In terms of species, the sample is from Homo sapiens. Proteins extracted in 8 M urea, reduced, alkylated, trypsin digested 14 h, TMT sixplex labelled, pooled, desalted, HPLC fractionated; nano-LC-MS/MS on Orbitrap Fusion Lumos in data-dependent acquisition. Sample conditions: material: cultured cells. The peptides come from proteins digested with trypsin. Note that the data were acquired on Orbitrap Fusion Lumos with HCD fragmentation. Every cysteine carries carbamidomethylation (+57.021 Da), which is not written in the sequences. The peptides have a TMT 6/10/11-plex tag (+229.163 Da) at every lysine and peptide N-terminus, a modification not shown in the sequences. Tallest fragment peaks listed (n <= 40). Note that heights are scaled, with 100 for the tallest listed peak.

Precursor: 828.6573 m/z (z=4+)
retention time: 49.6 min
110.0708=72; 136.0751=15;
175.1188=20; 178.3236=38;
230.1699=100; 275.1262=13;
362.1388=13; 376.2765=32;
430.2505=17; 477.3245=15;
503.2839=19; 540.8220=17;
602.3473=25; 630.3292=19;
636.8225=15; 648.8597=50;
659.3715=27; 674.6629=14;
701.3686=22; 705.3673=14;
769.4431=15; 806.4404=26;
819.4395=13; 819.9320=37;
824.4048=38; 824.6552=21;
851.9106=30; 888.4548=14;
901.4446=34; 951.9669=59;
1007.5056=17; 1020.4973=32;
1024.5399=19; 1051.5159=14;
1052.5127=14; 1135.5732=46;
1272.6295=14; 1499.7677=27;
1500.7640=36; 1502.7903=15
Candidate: SWVGFSGGQHHTVCMDSEGKAYSLGR
Probability correct: 99%
Not ruled out: -
Modifications: only the fixed ones; Explained intensity: 64%; Cleavages seen: 13 of 25; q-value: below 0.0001
Peak labels:
110.0708=72 = imm. H; 136.0751=15 = imm. Y;
175.1188=20 = y1; 178.3236=38 = unassigned;
230.1699=100 = tag ion; 275.1262=13 = internal HH;
362.1388=13 = unassigned; 376.2765=32 = unassigned;
430.2505=17 = unassigned; 477.3245=15 = unassigned;
503.2839=19 = b2; 540.8220=17 = y8^2;
602.3473=25 = b3; 630.3292=19 = unassigned;
636.8225=15 = b10^2; 648.8597=50 = y10^2;
659.3715=27 = b4; 674.6629=14 = unassigned;
701.3686=22 = unassigned; 705.3673=14 = unassigned;
769.4431=15 = unassigned; 806.4404=26 = b5;
819.4395=13 = unassigned; 819.9320=37 = unassigned;
824.4048=38 = precursor-17^4; 824.6552=21 = precursor-17^4 iso1;
851.9106=30 = y13^2; 888.4548=14 = unassigned;
901.4446=34 = y14^2; 951.9669=59 = y15^2;
1007.5056=17 = b8; 1020.4973=32 = y16^2;
1024.5399=19 = unassigned; 1051.5159=14 = unassigned;
1052.5127=14 = unassigned; 1135.5732=46 = b9;
1272.6295=14 = b10; 1499.7677=27 = unassigned;
1500.7640=36 = unassigned; 1502.7903=15 = unassigned